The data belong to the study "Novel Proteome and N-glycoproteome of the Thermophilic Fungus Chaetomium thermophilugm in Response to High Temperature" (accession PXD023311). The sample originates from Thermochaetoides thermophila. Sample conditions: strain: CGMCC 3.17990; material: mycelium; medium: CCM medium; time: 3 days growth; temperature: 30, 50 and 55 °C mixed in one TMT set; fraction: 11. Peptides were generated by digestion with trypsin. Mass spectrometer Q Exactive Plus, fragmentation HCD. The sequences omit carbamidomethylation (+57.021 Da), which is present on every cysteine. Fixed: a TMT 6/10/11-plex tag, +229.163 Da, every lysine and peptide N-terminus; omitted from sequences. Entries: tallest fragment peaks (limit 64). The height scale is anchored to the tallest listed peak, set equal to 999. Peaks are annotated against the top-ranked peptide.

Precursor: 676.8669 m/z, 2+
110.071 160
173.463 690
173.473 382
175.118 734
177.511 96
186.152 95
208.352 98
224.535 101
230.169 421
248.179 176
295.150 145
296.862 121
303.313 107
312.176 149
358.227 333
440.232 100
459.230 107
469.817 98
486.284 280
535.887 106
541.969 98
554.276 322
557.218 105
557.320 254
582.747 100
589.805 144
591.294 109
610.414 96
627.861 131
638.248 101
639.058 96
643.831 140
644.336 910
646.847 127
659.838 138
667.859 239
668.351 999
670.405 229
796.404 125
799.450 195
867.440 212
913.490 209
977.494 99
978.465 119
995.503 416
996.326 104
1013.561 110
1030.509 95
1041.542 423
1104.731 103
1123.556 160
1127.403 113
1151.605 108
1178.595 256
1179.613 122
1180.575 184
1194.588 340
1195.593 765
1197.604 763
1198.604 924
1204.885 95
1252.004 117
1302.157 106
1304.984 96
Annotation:
* 175.118 = y1
* 312.176 = y2
* 440.232 = y3
* 554.276 = y4
* 796.404 = y6
* 867.440 = y7
* 995.503 = y8
* 358.227 = b1
* 486.284 = b2
* 557.320 = b3
* 670.405 = b4
* 799.450 = b5
* 913.490 = b6
* 1041.542 = b7
* 1178.595 = b8
* 589.805 = b8²⁺
* 295.150 = y2-NH3
* 977.494 = y8-H2O
* 978.465 = y8-NH3
* 667.859 = precursor-H2O²⁺
* 668.351 = precursor-NH3²⁺
* 110.071 = imm. H
* 230.169 = whole tag
Likeliest peptide: QQALENQHR
Match confidence: 99%
Elemental formula: C53[13C]4H94N19[15N]O18 | Theoretical neutral mass: 1351.7160 Da | Mass error: +2.4 ppm | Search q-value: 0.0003 | Protein match: t-SNARE coiled-coil homology domain-containing protein (CTHT_0060980, G0SF67) | Position in protein: 284-292 | Taxon: Chaetomium thermophilum | Measured neutral mass: 1351.719 Da | Residues whose order the peaks leave open: none